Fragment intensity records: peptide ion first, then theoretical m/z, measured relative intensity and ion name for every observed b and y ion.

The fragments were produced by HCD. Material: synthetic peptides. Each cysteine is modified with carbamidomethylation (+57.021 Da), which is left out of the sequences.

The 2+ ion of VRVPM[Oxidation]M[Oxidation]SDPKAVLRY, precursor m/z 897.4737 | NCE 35
256.18=0.08 (b2)
338.18=0.04 (y2)
355.25=0.06 (b3)
451.27=0.03 (y3)
550.33=0.03 (y4)
621.37=0.01 (y5)
622.81=0.01 (b11++)
672.34=0.01 (b12++)
720.35=0.02 (y12++)
749.47=0.01 (y6)
806.94=0.02 (b14++)
846.52=1.00 (y7)
948.43=0.09 (b8)
961.55=0.03 (y8)
1048.58=0.02 (y9)

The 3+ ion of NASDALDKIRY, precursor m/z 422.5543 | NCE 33
182.08=0.06 (y1)
186.09=0.10 (b2)
226.14=0.01 (y3++)
290.18=0.19 (y4++)
338.18=0.35 (y2)
347.70=0.38 (y5++)
404.24=0.50 (y6++)
439.76=0.65 (y7++)
451.27=0.79 (y3)
497.27=0.38 (y8++)
540.79=0.48 (y9++)
576.31=0.13 (y10++)
579.36=0.65 (y4)
694.39=1.00 (y5)
807.47=0.33 (y6)
878.51=0.18 (y7)
993.54=0.07 (y8)
1080.57=0.01 (y9)

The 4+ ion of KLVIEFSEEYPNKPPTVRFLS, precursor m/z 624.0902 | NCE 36
106.05=0.14 (y1)
219.13=0.06 (y2)
242.19=0.07 (b2)
341.25=0.12 (b3)
409.24=0.02 (b7++)
410.24=0.06 (y7++)
419.24=0.30 (y11+++)
454.34=0.17 (b4)
458.77=0.36 (y8++)
473.60=0.03 (y12+++)
522.30=0.04 (y4)
522.81=0.12 (y9++)
579.84=0.07 (y10++)
583.38=0.25 (b5)
621.37=0.06 (y5)
625.00=0.02 (b16+++)
628.36=0.79 (y11++)
709.89=0.25 (y12++)
718.37=0.02 (y18+++)
722.42=0.05 (y6)
730.45=0.16 (b6)
774.41=0.11 (y13++)
817.48=0.10 (b7)
819.47=0.26 (y7)
838.94=0.04 (y14++)
882.45=0.07 (y15++)
916.53=1.00 (y8)
946.52=0.13 (b8)
1044.62=0.05 (y9)
1075.57=0.20 (b9)
1158.66=0.02 (y10)
1238.63=0.02 (b10)
1255.72=0.02 (y11)

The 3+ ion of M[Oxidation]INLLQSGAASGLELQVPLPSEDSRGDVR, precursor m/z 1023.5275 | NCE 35
175.12=0.23 (y1)
261.13=0.35 (b2)
274.19=1.00 (y2)
375.17=0.52 (b3)
446.24=0.05 (y4)
488.25=0.34 (b4)
559.27=0.06 (y10++)
664.33=0.16 (y12++)
689.37=0.21 (y6)
713.87=0.04 (y13++)
804.40=0.04 (y7)
834.44=0.09 (y15++)
933.44=0.04 (y8)
1063.05=0.06 (y20++)
1127.08=0.07 (y22++)
1170.59=0.16 (y23++)
1234.62=0.13 (y24++)
1291.16=0.09 (y25++)
1327.66=0.07 (y12)

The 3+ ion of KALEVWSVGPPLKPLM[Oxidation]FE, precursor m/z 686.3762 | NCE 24
148.06=0.62 (y1)
295.13=0.62 (y2)
407.73=0.04 (b7++)
442.16=0.06 (y3)
442.27=0.03 (b4)
485.77=0.18 (b9++)
495.77=0.05 (y8++)
534.30=0.05 (b10++)
541.33=0.10 (b5)
544.30=1.00 (y9++)
572.81=0.32 (y10++)
582.82=0.04 (b11++)
622.34=0.05 (y11++)
652.30=0.12 (y5)
727.41=0.11 (b6)
758.90=0.04 (y13++)
780.40=0.06 (y6)
808.48=0.09 (b15++)
814.45=0.24 (b7)
882.00=0.69 (b16++)
893.48=0.06 (y7)
913.51=0.36 (b8)
955.53=0.32 (b17++)
970.54=0.50 (b9)
990.53=0.43 (y8)
1087.59=0.23 (y9)
1144.61=0.13 (y10)

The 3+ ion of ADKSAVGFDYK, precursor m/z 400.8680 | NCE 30
147.11=0.39 (y1)
187.07=0.06 (b2)
286.64=0.08 (y4++)
310.18=1.00 (y2)
315.17=0.10 (b3)
402.20=0.10 (b4)
425.20=0.41 (y3)
473.24=0.58 (b5)
507.77=0.01 (y9++)
572.27=0.15 (y4)
629.29=0.94 (y5)
728.36=0.06 (y6)
799.40=0.02 (y7)
886.43=0.08 (y8)

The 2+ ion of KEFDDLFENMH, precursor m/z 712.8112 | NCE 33
156.08=1.00 (y1)
258.14=0.05 (b2)
287.12=0.09 (y2)
401.16=0.09 (y3)
405.21=0.04 (b3)
520.24=0.03 (b4)
530.20=0.05 (y4)
635.27=0.03 (b5)
635.28=0.03 (b10++)
677.27=0.05 (y5)
748.35=0.03 (b6)
790.36=0.03 (y6)
895.42=0.02 (b7)
905.38=0.02 (y7)
1020.41=0.02 (y8)
1024.46=0.02 (b8)
1138.51=0.02 (b9)
1167.48=0.03 (y9)
1269.55=0.01 (b10)

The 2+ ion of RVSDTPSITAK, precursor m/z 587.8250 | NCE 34
147.11=0.61 (y1)
218.15=0.58 (y2)
256.18=0.01 (b2)
319.20=0.55 (y3)
328.67=0.07 (b6++)
343.21=0.02 (b3)
372.19=0.11 (b7++)
428.73=0.02 (b8++)
432.28=0.07 (y4)
458.24=0.66 (b4)
479.25=0.20 (b9++)
514.77=0.01 (b10++)
519.31=0.03 (y5)
559.28=0.55 (b5)
616.37=0.08 (y6)
656.34=0.01 (b6)
717.41=0.18 (y7)
743.37=1.00 (b7)
832.44=0.01 (y8)
856.45=0.53 (b8)
919.47=0.04 (y9)
957.50=0.36 (b9)
1018.54=0.04 (y10)
1028.54=0.26 (b10)

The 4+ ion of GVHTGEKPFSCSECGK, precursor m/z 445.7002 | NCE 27
147.11=0.23 (y1)
204.13=0.25 (y2)
294.16=0.15 (b3)
347.51=0.12 (b10+++)
364.16=1.00 (y3)
370.64=0.08 (y6++)
395.20=0.08 (b4)
477.25=0.38 (b9++)
493.21=0.44 (y4)
520.76=0.62 (b10++)
541.90=0.11 (y14+++)
580.24=0.92 (y5)
600.78=0.36 (b11++)
644.29=0.11 (b12++)

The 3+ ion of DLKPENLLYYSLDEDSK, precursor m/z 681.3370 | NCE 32
147.11=0.05 (y1)
229.12=0.07 (b2)
234.14=0.31 (y2)
349.17=0.23 (y3)
349.18=0.23 (b6++)
357.21=0.03 (b3)
405.72=0.09 (b7++)
462.26=0.04 (b8++)
478.21=0.23 (y4)
478.71=0.02 (y8++)
583.31=0.06 (b5)
593.24=0.40 (y5)
697.35=0.55 (b6)
706.33=0.36 (y6)
793.36=1.00 (y7)
810.44=0.83 (b7)
923.52=0.41 (b8)
956.42=0.76 (y8)
1086.58=0.14 (b9)
1119.48=0.64 (y9)
1232.57=0.06 (y10)

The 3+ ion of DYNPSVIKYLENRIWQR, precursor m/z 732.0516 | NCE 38
175.12=1.00 (y1)
279.10=0.09 (b2)
393.14=0.04 (b3)
436.75=0.05 (y6++)
489.26=0.04 (y3)
602.34=0.06 (y4)
639.34=0.12 (y9++)
703.39=0.13 (y10++)
758.44=0.15 (y5)
759.93=0.15 (y11++)
809.46=0.07 (y12++)
852.98=0.11 (y13++)
901.51=0.25 (y14++)
958.53=0.12 (y15++)